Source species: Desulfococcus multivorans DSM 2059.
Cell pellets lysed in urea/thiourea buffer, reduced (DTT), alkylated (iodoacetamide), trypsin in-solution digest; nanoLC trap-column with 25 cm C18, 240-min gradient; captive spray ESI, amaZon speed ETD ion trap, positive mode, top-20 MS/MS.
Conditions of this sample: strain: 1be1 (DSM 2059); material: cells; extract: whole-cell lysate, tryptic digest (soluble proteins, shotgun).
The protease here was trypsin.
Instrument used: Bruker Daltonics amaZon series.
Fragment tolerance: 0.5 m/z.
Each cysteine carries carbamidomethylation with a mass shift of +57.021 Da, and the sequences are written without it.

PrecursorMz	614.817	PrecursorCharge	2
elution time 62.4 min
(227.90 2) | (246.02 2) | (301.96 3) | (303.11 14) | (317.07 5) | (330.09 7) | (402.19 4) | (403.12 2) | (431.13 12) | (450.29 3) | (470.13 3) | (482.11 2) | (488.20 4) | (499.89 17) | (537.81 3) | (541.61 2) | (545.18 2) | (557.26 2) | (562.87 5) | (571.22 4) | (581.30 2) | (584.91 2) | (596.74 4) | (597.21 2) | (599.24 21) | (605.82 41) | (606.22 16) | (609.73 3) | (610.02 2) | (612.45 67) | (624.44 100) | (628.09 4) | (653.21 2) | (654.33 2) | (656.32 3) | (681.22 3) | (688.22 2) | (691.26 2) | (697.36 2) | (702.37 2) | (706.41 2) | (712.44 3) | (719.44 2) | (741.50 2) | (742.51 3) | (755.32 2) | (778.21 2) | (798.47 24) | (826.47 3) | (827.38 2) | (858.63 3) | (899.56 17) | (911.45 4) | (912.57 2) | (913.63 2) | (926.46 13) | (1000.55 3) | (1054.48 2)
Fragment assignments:
  303.11 y2
  330.09 b3
  402.19 y3
  431.13 b4
  450.29 y8^2+
  470.13 b5-18
  488.20 b5
  499.89 y9^2+
  599.24 b6-18
  605.82 prec-18^2+
  612.45 y5
  798.47 y7
  827.38 b8
  899.56 y8
  926.46 b9
  1054.48 b10
Top candidate: DDVTGEPLVQR, very high
Molecular formula: C51H85N15O20
Cleavages seen: 8 of 10
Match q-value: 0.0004